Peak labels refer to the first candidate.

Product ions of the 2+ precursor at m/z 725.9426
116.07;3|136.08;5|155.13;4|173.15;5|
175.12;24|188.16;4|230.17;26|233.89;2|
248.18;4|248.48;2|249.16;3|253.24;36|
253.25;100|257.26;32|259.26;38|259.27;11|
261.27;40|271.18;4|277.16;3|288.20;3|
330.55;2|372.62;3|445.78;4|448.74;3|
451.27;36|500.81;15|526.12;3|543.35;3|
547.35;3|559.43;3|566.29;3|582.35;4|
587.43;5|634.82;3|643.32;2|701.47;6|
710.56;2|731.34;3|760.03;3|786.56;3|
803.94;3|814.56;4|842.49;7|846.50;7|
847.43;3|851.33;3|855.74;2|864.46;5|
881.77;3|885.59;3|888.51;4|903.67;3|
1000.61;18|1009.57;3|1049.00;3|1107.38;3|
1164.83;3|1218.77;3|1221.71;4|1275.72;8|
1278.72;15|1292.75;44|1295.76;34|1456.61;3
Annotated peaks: 136.08: Y immonium, 175.12: y1, 230.17: cleaved tag, 271.18: y2-17, 288.20: y2, 451.27: y3, 500.81: b5^2+, 559.43: a1, 566.29: y4, 582.35: b6^2+, 587.43: b1, 701.47: b2, 786.56: a3, 814.56: b3, 847.43: y7-17, 864.46: y7, 885.59: b4, 1000.61: b5
Matches:
* [TMT6plex]-K[TMT6plex]NLADYLR [0.99]
Mods: a TMT 6/10/11-plex tag on the N-terminus and a TMT 6/10/11-plex tag on K1 | Molecular formula: C60[13C]8H113N15[15N]2O17 | Calculated mass: 1449.8709 Da | Explained intensity: 26% | Bonds covered: 7 of 7 | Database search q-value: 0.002 | Species: Mytilus galloprovincialis | Precursor neutral mass: 1449.871 Da | Order not shown by the fragments: none

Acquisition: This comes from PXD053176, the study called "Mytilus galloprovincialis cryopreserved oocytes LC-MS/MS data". Source organism: Mytilus galloprovincialis. Proteolysis: trypsin. Data were collected on LTQ Orbitrap Elite.